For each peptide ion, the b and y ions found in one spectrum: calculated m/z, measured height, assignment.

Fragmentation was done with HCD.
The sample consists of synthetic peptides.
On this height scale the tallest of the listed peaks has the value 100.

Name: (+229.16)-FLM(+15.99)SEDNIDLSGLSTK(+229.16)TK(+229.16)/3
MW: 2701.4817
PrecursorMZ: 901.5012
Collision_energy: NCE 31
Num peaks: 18
376.276 59 y1
377.239 100 b1
417.794 10 y3(2+)
468.318 14 y4(2+)
477.323 43 y2
490.323 69 b2
511.834 26 y5(2+)
568.376 13 y6(2+)
596.887 29 y7(2+)
637.358 22 b3
640.403 25 y8(2+)
696.945 64 y9(2+)
724.390 8 b4
754.458 18 y10(2+)
811.000 6 y11(2+)
834.581 16 y3
853.433 10 b5
868.022 16 y12(2+)

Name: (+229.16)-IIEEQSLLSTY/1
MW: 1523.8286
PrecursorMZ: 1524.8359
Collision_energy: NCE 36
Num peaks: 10
283.129 1 y2
343.254 91 b1
456.338 56 b2
585.381 80 b3
714.424 81 b4
842.482 86 b5
929.514 100 b6
1042.598 27 b7
1155.682 12 b8
1242.714 3 b9

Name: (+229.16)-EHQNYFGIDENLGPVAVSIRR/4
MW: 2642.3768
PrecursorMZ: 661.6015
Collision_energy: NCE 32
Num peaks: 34
175.119 20 y1
248.639 6 b2(2+)
312.669 44 b3(2+)
331.220 5 y2
351.224 1 y6(2+)
359.213 17 b1
369.690 100 b4(2+)
449.285 7 y8(2+)
451.222 29 b5(2+)
477.796 17 y9(2+)
496.272 45 b2
524.756 3 b6(2+)
531.336 4 y4
534.338 8 y10(2+)
553.267 9 b7(2+)
591.359 15 y11(2+)
609.809 1 b8(2+)
624.330 14 b3
630.405 3 y5
655.881 35 y12(2+)
667.322 2 b9(2+)
701.442 4 y6
713.394 26 y13(2+)
731.844 1 b10(2+)
738.373 15 b4
769.936 10 y14(2+)
798.447 52 y15(2+)
871.981 29 y16(2+)
897.563 4 y8
901.437 6 b5
953.513 8 y17(2+)
1010.534 4 y18(2+)
1048.505 2 b6
1105.526 3 b7

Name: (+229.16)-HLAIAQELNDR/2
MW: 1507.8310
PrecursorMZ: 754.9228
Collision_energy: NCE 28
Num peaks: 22
175.119 93 y1
290.146 6 y2
367.229 100 b1
368.239 9 b5(2+)
404.189 5 y3
480.313 73 b2
496.790 12 b7(2+)
517.273 35 y4
551.350 54 b3
610.353 6 b9(2+)
646.315 9 y5
664.434 44 b4
667.867 7 b10(2+)
735.471 24 b5
774.374 13 y6
845.411 47 y7
863.530 14 b6
958.495 37 y8
992.573 27 b7
1029.532 72 y9
1142.616 75 y10
1334.727 47 b10

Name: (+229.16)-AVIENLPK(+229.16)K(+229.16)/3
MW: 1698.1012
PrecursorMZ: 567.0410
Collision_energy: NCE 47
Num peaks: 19
301.207 100 b1
376.276 52 y1
400.276 92 b2
415.797 19 y3(2+)
472.339 7 y4(2+)
513.360 39 b3
529.360 4 y5(2+)
593.882 6 y6(2+)
642.402 49 b4
650.424 4 y7(2+)
662.424 2 b8(2+)
733.534 5 y2
756.445 53 b5
830.586 28 y3
869.529 13 b6
943.670 2 y4
1057.713 2 y5
1186.756 3 y6
1299.840 2 y7

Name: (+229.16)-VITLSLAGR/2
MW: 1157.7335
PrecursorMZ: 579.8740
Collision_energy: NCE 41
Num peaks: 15
175.119 78 y1
232.140 16 y2
303.178 17 y3
329.239 97 b1
416.262 13 y4
442.323 51 b2
503.294 25 y5
543.370 64 b3
616.378 19 y6
656.454 49 b4
717.425 45 y7
743.486 100 b5
830.509 87 y8
856.570 12 b6
927.608 10 b7

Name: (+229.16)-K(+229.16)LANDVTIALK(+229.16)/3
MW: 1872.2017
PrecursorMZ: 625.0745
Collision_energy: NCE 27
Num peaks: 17
294.218 2 b1(2+)
337.244 1 y4(2+)
350.760 4 b2(2+)
376.276 21 y1
386.278 9 b3(2+)
443.300 4 b4(2+)
489.360 25 y2
500.813 100 b5(2+)
550.347 54 b6(2+)
560.397 32 y3
600.871 41 b7(2+)
657.413 23 b8(2+)
673.481 10 y4
692.932 20 b9(2+)
749.474 4 b10(2+)
774.529 10 y5
873.597 8 y6

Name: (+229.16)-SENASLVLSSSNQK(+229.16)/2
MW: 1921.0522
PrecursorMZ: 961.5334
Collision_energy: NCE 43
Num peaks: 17
317.202 38 b1
376.276 58 y1
446.245 58 b2
504.334 17 y2
560.288 75 b3
618.377 11 y3
631.325 55 b4
705.409 11 y4
718.357 100 b5
792.441 12 y5
803.436 31 y13(2+)
831.441 64 b6
879.473 20 y6
930.509 42 b7
992.557 11 y7
1043.593 10 b8
1091.626 5 y8

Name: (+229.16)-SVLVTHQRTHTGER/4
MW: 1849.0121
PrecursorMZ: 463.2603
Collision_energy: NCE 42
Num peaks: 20
175.119 62 y1
304.162 1 y2
317.202 43 b1
361.183 11 y3
374.523 6 y9(3+)
416.271 100 b2
428.723 3 y7(2+)
441.229 1 y11(3+)
462.231 17 y4
492.752 18 y8(2+)
529.355 73 b3
561.282 13 y9(2+)
575.848 1 b8(2+)
599.290 6 y5
611.805 15 y10(2+)
628.423 11 b4
661.340 5 y11(2+)
700.337 8 y6
717.882 3 y12(2+)
729.471 3 b5

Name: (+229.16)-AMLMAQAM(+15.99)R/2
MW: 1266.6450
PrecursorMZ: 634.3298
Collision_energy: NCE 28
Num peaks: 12
175.119 100 y1
301.207 58 b1
432.248 45 b2
545.332 70 b3
676.372 82 b4
723.328 6 y6
747.409 65 b5
836.412 6 y7
875.468 55 b6
946.505 38 b7
967.452 8 y8
1093.541 13 b8

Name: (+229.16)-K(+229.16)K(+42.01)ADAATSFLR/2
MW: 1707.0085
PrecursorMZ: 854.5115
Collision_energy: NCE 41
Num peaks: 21
175.119 100 y1
288.203 11 y2
312.179 17 y5(2+)
435.271 8 y3
507.821 29 b5(2+)
522.303 11 y4
543.340 29 b6(2+)
587.428 31 b1
593.863 17 b7(2+)
637.379 12 b8(2+)
694.388 5 y6
757.534 11 b2
765.425 93 y7
767.456 3 b10(2+)
828.571 5 b3
880.452 7 y8
943.598 34 b4
951.489 9 y9
1014.635 12 b5
1085.672 5 b6
1121.595 9 y10

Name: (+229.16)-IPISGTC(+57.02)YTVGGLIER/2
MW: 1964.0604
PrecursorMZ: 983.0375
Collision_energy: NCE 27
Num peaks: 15
175.119 7 y1
343.254 100 b1
440.307 2 b2
553.391 5 b3
640.423 3 b4
644.373 3 y6
811.914 23 y15(2+)
844.489 2 y8
1007.552 2 y9
1167.583 2 y10
1321.702 1 b10
1325.652 2 y12
1412.684 4 y13
1622.821 33 y15
1790.956 2 b15

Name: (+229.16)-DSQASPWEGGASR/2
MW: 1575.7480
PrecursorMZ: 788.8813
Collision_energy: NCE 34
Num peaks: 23
175.119 35 y1
262.151 5 y2
333.188 4 y3
345.197 65 b1
390.210 6 y4
430.206 12 y8(2+)
432.229 26 b2
447.231 83 y5
560.288 45 b3
576.274 7 y6
631.325 56 b4
718.357 100 b5
762.353 6 y7
859.406 57 y8
946.438 32 y9
1001.489 17 b7
1017.475 28 y10
1130.532 33 b8
1145.533 12 y11
1187.553 5 b9
1232.565 56 y12
1244.574 8 b10
1315.612 6 b11

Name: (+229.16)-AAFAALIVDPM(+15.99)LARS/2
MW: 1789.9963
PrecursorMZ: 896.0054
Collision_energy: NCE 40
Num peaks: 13
262.151 6 y2
301.207 77 b1
333.188 10 y3
372.244 90 b2
446.272 13 y4
519.313 77 b3
590.350 81 b4
661.387 100 b5
690.360 26 y6
774.471 61 b6
887.555 23 b7
986.624 6 b8
1101.651 19 b9